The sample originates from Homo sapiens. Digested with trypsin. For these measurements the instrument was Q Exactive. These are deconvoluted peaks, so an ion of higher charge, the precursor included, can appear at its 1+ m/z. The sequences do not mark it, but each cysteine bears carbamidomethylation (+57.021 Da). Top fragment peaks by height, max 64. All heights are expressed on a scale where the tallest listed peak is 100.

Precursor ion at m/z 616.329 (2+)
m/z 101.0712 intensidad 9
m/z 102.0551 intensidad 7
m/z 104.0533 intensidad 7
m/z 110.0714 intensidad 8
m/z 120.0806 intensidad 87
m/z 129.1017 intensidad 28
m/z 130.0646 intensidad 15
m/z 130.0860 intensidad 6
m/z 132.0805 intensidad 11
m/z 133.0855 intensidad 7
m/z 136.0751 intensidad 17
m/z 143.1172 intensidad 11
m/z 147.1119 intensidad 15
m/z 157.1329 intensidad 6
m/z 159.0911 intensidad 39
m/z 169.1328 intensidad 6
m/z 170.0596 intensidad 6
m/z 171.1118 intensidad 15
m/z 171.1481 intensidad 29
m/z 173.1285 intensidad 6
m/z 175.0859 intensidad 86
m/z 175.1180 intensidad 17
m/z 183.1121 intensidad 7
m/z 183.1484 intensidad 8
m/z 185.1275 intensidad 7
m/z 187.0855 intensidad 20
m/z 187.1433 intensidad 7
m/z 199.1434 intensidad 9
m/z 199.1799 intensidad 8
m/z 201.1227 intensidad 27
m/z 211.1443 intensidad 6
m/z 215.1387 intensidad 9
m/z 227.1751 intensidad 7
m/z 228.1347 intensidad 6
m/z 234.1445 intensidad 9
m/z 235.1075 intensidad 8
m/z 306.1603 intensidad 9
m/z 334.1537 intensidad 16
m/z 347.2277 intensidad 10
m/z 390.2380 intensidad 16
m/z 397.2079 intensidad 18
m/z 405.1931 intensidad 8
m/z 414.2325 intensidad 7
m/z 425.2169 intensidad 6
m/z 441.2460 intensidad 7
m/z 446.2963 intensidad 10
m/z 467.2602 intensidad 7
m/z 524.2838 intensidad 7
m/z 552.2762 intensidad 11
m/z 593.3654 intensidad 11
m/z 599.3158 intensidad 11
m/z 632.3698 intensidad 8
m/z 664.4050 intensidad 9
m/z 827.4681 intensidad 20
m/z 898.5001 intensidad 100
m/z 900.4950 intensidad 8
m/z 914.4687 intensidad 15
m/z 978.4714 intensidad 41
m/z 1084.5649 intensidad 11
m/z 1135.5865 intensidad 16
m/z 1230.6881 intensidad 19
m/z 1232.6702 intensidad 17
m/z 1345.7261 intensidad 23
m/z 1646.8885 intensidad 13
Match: FWAYAFVLSK (confident, 99%)
Modifications: none; Chemical formula: C64H86N12O13; Cleavages seen: 9 of 9; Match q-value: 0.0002; Precursor neutral mass: 1230.643 Da; Stretches of unproven order: none
Ion assignments:
m/z 101.0712 intensidad 9 ?
m/z 102.0551 intensidad 7 ?
m/z 104.0533 intensidad 7 ?
m/z 110.0714 intensidad 8 ?
m/z 120.0806 intensidad 87 immonium F
m/z 129.1017 intensidad 28 y1-H2O
m/z 130.0646 intensidad 15 ?
m/z 130.0860 intensidad 6 y1-NH3
m/z 132.0805 intensidad 11 ?
m/z 133.0855 intensidad 7 ?
m/z 136.0751 intensidad 17 immonium Y
m/z 143.1172 intensidad 11 ?
m/z 147.1119 intensidad 15 y1
m/z 157.1329 intensidad 6 ?
m/z 159.0911 intensidad 39 immonium W
m/z 169.1328 intensidad 6 ?
m/z 170.0596 intensidad 6 ?
m/z 171.1118 intensidad 15 ?
m/z 171.1481 intensidad 29 ?
m/z 173.1285 intensidad 6 ?
m/z 175.0859 intensidad 86 ?
m/z 175.1180 intensidad 17 ?
m/z 183.1121 intensidad 7 ?
m/z 183.1484 intensidad 8 ?
m/z 185.1275 intensidad 7 ?
m/z 187.0855 intensidad 20 ?
m/z 187.1433 intensidad 7 ?
m/z 199.1434 intensidad 9 ?
m/z 199.1799 intensidad 8 ?
m/z 201.1227 intensidad 27 ?
m/z 211.1443 intensidad 6 ?
m/z 215.1387 intensidad 9 ?
m/z 227.1751 intensidad 7 ?
m/z 228.1347 intensidad 6 ?
m/z 234.1445 intensidad 9 y2
m/z 235.1075 intensidad 8 ?
m/z 306.1603 intensidad 9 a2
m/z 334.1537 intensidad 16 b2
m/z 347.2277 intensidad 10 y3
m/z 390.2380 intensidad 16 ?
m/z 397.2079 intensidad 18 ?
m/z 405.1931 intensidad 8 b3
m/z 414.2325 intensidad 7 y7^2+
m/z 425.2169 intensidad 6 ?
m/z 441.2460 intensidad 7 y8-NH3^2+
m/z 446.2963 intensidad 10 y4
m/z 467.2602 intensidad 7 ?
m/z 524.2838 intensidad 7 ?
m/z 552.2762 intensidad 11 ?
m/z 593.3654 intensidad 11 y5
m/z 599.3158 intensidad 11 ?
m/z 632.3698 intensidad 8 ?
m/z 664.4050 intensidad 9 y6
m/z 827.4681 intensidad 20 y7
m/z 898.5001 intensidad 100 y8
m/z 900.4950 intensidad 8 ?
m/z 914.4687 intensidad 15 ?
m/z 978.4714 intensidad 41 ?
m/z 1084.5649 intensidad 11 y9
m/z 1135.5865 intensidad 16 ?
m/z 1230.6881 intensidad 19 ?
m/z 1232.6702 intensidad 17 ?
m/z 1345.7261 intensidad 23 ?
m/z 1646.8885 intensidad 13 ?